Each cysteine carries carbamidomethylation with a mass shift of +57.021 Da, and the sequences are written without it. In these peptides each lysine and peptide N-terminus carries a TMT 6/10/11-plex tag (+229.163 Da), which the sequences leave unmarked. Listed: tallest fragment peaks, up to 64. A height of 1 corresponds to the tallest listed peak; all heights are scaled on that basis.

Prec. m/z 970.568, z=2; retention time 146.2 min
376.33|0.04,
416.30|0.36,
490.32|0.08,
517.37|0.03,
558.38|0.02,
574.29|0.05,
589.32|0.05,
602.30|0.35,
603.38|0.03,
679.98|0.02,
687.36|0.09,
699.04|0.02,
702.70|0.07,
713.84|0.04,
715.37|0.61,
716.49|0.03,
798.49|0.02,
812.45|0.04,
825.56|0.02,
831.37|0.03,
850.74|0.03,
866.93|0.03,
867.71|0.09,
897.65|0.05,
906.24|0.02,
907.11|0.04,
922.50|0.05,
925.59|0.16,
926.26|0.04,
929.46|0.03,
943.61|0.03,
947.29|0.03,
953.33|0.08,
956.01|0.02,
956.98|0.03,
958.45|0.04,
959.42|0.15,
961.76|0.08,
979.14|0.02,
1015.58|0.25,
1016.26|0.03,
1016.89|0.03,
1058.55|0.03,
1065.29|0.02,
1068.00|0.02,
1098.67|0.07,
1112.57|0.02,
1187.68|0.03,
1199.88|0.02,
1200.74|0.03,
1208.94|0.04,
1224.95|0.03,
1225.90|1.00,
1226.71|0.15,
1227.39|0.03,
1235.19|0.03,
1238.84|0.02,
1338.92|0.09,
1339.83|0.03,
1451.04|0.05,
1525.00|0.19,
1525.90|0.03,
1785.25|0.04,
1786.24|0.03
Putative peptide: ADWLPLPSEIVNK
How sure: firm, 99%
Next best: none found
Molecular formula: C85[13C]8H148N18[15N]2O24; Calculated mass: 1939.1184 Da; Share of listed intensity explained: 73%; Cleavages seen: 10 of 12; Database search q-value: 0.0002; Source protein: Calponin-homology (CH) domain-containing protein (PAPYR_3767, A0ABQ8UPT1); Organism: Paratrimastix pyriformis; Observed mass: 1939.121 Da; Order not shown by the fragments: A1-D2, P7-S8
Fragment ions:
ion	m/z
y1	376.33
y2	490.32
y3	589.32
y4	702.70
y5	831.37
y7	1015.58
y9	1225.90
y10	1338.92
y11	1525.00
b2	416.30
b3	602.30
b4	715.37
b5	812.45
b6	925.59
b9	1238.84
b11	1451.04
a3	574.29
a4	687.36
a6	897.65
prec-H2O^2	961.76
b3 M+1	603.38
b4 M+1	716.49
y9 M+1	1226.71
y10 M+1	1339.83
y11 M+1	1525.90

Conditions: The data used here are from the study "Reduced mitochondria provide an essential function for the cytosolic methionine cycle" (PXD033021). Species of origin: Paratrimastix pyriformis. Sample conditions: material: cells; tmt channels: differential centrifugation subcellular fractions (LOPIT). Peptides were generated by digestion with trypsin. The spectra come from Orbitrap Fusion, and fragmentation was by CID. Fragments were measured at unit resolution, so match them within 0.5 m/z.